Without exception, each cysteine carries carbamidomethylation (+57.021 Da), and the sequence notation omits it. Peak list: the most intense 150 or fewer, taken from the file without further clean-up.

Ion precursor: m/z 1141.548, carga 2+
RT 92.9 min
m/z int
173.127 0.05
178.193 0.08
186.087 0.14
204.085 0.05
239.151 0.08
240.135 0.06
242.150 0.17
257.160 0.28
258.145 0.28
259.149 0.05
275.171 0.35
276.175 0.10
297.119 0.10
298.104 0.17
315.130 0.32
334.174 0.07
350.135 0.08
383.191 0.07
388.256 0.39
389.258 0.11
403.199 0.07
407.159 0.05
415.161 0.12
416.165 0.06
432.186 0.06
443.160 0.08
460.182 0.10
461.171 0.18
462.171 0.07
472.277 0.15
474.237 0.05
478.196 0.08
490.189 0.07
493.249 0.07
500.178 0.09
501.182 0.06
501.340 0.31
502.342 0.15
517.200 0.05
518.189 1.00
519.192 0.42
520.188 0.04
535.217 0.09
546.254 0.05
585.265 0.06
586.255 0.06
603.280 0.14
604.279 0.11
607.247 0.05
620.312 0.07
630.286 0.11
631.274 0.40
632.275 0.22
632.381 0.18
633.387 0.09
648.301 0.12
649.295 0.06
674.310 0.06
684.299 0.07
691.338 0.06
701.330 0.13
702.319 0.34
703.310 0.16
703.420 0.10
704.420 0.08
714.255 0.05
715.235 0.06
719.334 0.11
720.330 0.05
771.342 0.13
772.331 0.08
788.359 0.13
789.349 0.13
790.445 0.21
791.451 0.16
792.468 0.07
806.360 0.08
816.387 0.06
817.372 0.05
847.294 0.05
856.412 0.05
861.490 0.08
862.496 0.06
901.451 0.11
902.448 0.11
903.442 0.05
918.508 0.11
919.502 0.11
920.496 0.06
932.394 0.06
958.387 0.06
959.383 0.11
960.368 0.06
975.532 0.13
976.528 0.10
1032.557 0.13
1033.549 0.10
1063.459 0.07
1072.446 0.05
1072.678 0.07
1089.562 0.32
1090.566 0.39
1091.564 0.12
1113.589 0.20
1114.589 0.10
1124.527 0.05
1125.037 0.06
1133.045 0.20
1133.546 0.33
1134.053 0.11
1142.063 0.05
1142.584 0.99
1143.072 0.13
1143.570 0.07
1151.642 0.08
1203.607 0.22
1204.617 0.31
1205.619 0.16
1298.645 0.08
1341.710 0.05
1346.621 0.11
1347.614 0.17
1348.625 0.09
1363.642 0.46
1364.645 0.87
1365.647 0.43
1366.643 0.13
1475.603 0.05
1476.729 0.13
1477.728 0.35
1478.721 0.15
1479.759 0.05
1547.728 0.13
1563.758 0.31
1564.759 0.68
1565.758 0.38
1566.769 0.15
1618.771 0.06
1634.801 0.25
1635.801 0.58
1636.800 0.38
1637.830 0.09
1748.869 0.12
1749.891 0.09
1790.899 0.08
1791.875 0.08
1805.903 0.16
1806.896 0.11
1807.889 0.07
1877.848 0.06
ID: QGEYGLASICNGGGGASAMLIQK (prob. 0.99)
Modifications: only the fixed ones
Elemental formula: C95H156N28O33S2
Neutral mass: 2281.081 Da
Order taken from the database: Q1-G2, Q22-K23
Annotation: 186.087 is b2; 242.150 is int IQ; 257.160 is y2-H2O; 258.145 is y2-NH3; 259.149 is y2-NH3 isotope; 275.171 is y2; 276.175 is y2 isotope; 297.119 is b3-H2O; 298.104 is b3-NH3; 315.130 is b3; 334.174 is int YGL; 350.135 is int GEY; 388.256 is y3; 389.258 is y3 isotope; 403.199 is int SAML; 407.159 is int GEYG; 460.182 is b4-H2O; 461.171 is b4-NH3; 462.171 is b4-NH3 isotope; 478.196 is b4; 501.340 is y4; 502.342 is y4 isotope; 517.200 is b5-H2O; 518.189 is b5-NH3; 519.192 is b5-NH3 isotope; 535.217 is b5; 630.286 is b6-H2O; 631.274 is b6-NH3; 632.275 is b6-NH3 isotope; 632.381 is y5; 633.387 is y5 isotope; 648.301 is b6; 691.338 is a7; 701.330 is b7-H2O; 702.319 is b7-NH3; 703.420 is y6; 704.420 is y6 isotope; 719.334 is b7; 788.359 is b8-H2O; 789.349 is b8-NH3; 790.445 is y7; 791.451 is y7 isotope; 806.360 is b8; 861.490 is y8; 862.496 is y8 isotope; 901.451 is b9-H2O; 902.448 is b9-H2O isotope; 918.508 is y9; 975.532 is y10; 976.528 is y10 isotope; 1032.557 is y11; 1089.562 is y12; 1090.566 is y12 isotope; 1091.564 is y12 2nd isotope; 1133.045 is prec-NH3^2+; 1133.546 is prec-NH3^2+ isotope; 1134.053 is prec-NH3^2+ 2nd isotope; 1203.607 is y13; 1204.617 is y13 isotope; 1205.619 is y13 2nd isotope; 1346.621 is y14-NH3; 1347.614 is y14-NH3 isotope; 1348.625 is y14-NH3 2nd isotope; 1363.642 is y14; 1475.603 is b16-NH3; 1476.729 is y15; 1563.758 is y16; 1634.801 is y17

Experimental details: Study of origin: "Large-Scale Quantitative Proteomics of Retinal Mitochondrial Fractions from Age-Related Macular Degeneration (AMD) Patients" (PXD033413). The analysed material came from Homo sapiens. Experimental condition: material: retinal pigment epithelium, organelle-enriched fraction; clinical group: early AMD (Minnesota Grading System stage 2). The digest was prepared with trypsin. Tandem mass spectra were obtained on Orbitrap Fusion Lumos.